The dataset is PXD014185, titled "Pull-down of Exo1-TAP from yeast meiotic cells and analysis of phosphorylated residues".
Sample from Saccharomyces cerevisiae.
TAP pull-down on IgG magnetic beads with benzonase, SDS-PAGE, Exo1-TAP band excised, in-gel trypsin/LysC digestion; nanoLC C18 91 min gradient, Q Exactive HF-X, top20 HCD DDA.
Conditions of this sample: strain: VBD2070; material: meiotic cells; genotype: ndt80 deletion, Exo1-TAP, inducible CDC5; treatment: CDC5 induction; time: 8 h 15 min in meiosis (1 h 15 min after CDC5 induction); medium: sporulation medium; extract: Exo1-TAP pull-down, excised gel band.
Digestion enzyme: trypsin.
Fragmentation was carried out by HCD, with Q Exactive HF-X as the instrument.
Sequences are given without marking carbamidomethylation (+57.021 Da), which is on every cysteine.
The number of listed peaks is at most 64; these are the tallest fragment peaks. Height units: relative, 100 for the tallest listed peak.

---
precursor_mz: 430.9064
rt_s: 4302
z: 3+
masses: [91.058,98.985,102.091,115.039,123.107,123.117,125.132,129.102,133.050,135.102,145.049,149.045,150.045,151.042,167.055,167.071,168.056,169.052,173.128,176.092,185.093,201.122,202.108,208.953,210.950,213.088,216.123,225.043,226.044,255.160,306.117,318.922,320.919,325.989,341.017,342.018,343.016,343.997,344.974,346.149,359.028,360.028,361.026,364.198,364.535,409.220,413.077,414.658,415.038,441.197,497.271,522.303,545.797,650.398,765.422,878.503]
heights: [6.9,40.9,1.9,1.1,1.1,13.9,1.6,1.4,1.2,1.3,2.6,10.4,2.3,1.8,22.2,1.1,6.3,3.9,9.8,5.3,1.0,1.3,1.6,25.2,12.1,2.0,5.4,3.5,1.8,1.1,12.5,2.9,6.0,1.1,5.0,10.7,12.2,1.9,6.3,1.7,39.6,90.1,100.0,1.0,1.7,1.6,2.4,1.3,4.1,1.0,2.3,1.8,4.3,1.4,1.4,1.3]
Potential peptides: {"SLPDLDKLFSR": "high"}
Formula: C58H95N15O18
Calculated monoisotopic mass: 1289.6980 Da
Precursor error: -0.4 ppm
Intensity explained: 5%
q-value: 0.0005
Source protein: MutS protein homolog 4 (MSH4, P40965)
Assigned peaks: y3 409.220, y4 522.303, y5 650.398, y6 765.422, y7 878.503, y8++ 497.271, y9++ 545.797, y9+++ 364.198, b2 201.122, a2 173.128